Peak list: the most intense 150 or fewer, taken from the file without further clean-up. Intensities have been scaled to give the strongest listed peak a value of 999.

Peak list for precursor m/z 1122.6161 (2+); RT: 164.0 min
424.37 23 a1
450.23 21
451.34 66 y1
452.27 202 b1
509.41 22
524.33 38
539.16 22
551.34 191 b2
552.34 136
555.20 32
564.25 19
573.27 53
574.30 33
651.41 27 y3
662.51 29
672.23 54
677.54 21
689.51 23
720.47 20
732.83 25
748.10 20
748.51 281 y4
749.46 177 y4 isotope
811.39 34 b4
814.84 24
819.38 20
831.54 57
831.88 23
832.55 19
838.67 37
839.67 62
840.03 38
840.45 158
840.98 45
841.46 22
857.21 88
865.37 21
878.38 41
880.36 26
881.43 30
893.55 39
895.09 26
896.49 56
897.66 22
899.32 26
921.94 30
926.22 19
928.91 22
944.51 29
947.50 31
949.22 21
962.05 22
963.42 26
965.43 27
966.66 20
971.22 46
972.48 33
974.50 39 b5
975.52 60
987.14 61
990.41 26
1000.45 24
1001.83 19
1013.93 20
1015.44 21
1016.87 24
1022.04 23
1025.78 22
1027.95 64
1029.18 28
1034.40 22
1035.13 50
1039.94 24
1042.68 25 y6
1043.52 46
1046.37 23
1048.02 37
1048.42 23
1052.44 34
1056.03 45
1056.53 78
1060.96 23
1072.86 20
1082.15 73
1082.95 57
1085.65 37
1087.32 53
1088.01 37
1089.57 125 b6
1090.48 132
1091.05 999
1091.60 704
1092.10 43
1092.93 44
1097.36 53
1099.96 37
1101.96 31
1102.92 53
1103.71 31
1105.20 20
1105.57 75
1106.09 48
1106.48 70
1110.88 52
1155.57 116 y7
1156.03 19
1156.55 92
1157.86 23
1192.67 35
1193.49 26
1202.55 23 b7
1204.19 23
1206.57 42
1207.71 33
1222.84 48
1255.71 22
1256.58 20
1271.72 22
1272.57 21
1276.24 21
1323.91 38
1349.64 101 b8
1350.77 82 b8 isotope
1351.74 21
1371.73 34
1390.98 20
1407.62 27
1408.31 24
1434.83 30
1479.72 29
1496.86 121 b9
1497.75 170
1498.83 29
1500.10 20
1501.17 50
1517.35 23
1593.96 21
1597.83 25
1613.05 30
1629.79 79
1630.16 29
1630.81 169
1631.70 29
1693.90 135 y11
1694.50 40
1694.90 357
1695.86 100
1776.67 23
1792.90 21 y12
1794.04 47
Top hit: (+304.21)-FVPYYDLFM(+15.99)PSLK(+304.21) [0.80]; alternatively (+304.21)-FVPYYDIFM(+15.99)PSLK(+304.21) [0.20]
These differ only by I and L, which have the same mass.
Precursor neutral mass: 2243.218 Da

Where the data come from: Taxon: Homo sapiens. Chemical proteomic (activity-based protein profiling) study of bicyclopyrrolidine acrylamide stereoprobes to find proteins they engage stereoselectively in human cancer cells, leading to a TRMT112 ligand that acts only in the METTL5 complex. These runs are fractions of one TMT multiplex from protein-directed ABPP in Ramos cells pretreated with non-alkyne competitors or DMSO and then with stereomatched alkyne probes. Protease for the digest: trypsin. Which fragmentation method? CID. Low-resolution MS/MS; allow 0.5 m/z on fragment masses.